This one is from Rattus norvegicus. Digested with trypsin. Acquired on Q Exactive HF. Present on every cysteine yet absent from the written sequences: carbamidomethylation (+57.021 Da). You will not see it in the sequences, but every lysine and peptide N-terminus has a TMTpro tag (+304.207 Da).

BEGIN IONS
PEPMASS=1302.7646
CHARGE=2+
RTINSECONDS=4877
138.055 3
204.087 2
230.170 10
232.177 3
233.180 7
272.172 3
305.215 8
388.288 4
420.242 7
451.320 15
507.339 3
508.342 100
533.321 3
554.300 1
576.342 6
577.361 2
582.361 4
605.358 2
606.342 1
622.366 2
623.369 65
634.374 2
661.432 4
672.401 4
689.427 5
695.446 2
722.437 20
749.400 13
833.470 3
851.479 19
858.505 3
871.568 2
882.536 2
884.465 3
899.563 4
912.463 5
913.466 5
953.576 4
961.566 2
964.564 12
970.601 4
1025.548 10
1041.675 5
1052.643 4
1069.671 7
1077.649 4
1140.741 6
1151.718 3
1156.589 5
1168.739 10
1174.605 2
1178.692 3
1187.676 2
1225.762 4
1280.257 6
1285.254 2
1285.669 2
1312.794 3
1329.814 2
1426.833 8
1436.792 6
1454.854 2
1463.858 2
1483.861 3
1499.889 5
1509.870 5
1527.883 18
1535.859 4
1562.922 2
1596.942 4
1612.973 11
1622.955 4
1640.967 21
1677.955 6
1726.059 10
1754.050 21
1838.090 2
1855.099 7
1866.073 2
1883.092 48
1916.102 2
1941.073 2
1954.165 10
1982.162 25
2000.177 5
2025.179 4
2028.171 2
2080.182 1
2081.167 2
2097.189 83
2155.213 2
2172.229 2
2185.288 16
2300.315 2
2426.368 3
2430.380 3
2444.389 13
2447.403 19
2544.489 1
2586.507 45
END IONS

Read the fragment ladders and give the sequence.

The precursor appears at m/z 1302.7646 with charge 2+; its neutral mass is 2603.515 Da.

y ladder as read from the C-terminus, with water plus a proton (19.018) as the base:
y1 451.320: +432.302 = K(+304.21)
y2 508.342: +57.022 = G
y3 623.369: +115.027 = possibly D
y4 722.437: +99.068 = V
y5 851.479: +129.042 = E
y6 964.564: +113.085 = L/I
y7 1077.649: +113.085 = L/I
y8 1178.692: +101.043 = T
y 1436.792: +258.100 = possibly E + E
y 1535.859: +99.067 = V
y 1916.102: +380.243 = a gap, not read here
y 2185.288: +269.186 = a gap, perhaps L/I + R
Between the last y ion and the whole peptide (MH+): 419.23 = D with the terminal +304.21

b series read N-terminus first; origin at a proton (1.007):
b1 420.242: +419.235 = D with the terminal +304.21
b2 576.342: +156.100 = R
b3 689.427: +113.085 = L/I
b5 899.563: +210.136 = a gap, perhaps L/I + P
b6 970.601: +71.038 = A
b7 1069.671: +99.070 = V
b8 1168.739: +99.068 = V
b9 1225.762: +57.023 = G
b10 1312.794: +87.032 = S
b11 1426.833: +114.039 = N
b12 1527.883: +101.050 = T
b13 1640.967: +113.084 = L/I
b14 1754.050: +113.083 = L/I
b15 1883.092: +129.042 = E
b16 1982.162: +99.070 = V
b17 2097.189: +115.027 = possibly D
Between the last b ion and the whole peptide (MH+ - H2O): 489.32 = a gap, perhaps G + K(+304.21)

From these steps alone: DRL(210.136 Da)AVVGSNTLLEV(115.027 Da)GK. L is written for L/I.

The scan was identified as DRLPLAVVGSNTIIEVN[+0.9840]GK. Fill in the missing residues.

PL weighs 210.137, for the gap of 210.136.
N[+0.9840] weighs 115.027, for the gap of 115.027.
The peptide's calculated mass is 2603.514 Da.

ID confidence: high
Interpreted peaks: y2 508.34, b17 2097.19, y3 623.37, b15 1883.09, b16 1982.16, b13 1640.97, b14 1754.05, y4 722.44, y5 851.48, b12 1527.88, y18 2185.29, y1 451.32, y6 964.56, a13 1612.97, b8 1168.74, a14 1726.06, a16 1954.17, b11 1426.83, cleaved tag 305.22, a15 1855.10, b7 1069.67, b1 420.24, b2 576.34, a8 1140.74, y11 1436.79, b3 689.43, b12-18 1509.87, a7 1041.68, a12 1499.89, b13-18 1622.96, b6 970.60, b3-17 672.40, a3 661.43, b7-17 1052.64, b5 899.56, y7 1077.65, b9 1225.76, y12 1535.86, b6-17 953.58, b8-17 1151.72, y5-18 833.47, y8 1178.69, b10 1312.79, b15-17 1866.07, a5 871.57, b5-17 882.54, y3-18 605.36, y16 1916.10, y3-17 606.34